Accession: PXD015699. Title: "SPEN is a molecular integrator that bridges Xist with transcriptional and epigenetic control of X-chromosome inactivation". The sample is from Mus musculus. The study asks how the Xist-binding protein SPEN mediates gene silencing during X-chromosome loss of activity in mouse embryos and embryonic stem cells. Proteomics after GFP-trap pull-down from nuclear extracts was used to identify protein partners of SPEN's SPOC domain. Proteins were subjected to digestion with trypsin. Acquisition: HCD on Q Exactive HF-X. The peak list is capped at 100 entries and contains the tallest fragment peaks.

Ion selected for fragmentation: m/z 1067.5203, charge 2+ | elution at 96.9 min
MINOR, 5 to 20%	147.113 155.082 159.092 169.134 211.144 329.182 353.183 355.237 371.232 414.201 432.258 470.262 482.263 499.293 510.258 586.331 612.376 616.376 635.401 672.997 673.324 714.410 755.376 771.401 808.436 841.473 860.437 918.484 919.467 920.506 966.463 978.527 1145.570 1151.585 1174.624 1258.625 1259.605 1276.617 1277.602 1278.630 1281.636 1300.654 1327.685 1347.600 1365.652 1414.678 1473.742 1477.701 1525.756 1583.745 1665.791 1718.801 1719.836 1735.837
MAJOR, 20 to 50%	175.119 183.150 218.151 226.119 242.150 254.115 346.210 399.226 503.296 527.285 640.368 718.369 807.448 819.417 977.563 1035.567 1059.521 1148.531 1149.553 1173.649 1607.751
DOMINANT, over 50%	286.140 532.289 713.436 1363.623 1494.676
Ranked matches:
1) GDILQIMSQDDVTWWQAK (very strong, 99%)
Formula: C95H144N24O30S | Calculated mass: 2133.0201 Da | Error: +2.8 ppm | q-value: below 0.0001 | Source protein: MAGUK p55 subfamily member 7 (Mpp7, Q8BVD5) | Organism: Mus musculus | Precursor neutral mass: 2133.026 Da | Stretches of unproven order: G1-I3, S8-Q9
Assignments:
y1+ 147.113
y2+ 218.151
y3+ 346.210
y4+ 532.289
y5+ 718.369
y6+ 819.417
y7+ 918.484
y9+ 1148.531
y11+ 1363.623
y12+ 1494.676
y13+ 1607.751
y14+ 1735.837
b3+ 286.140
b4+ 399.226
b5+ 527.285
b6+ 640.368
b7+ 771.401
y3-NH3+ 329.182
y11-H2O++ 673.324
y14-NH3+ 1718.801
b5-NH3+ 510.258
a4+ 371.232
a6+ 612.376
LQ internal 242.150
ILQ internal 355.237
DILQ internal 470.262
imm W 159.092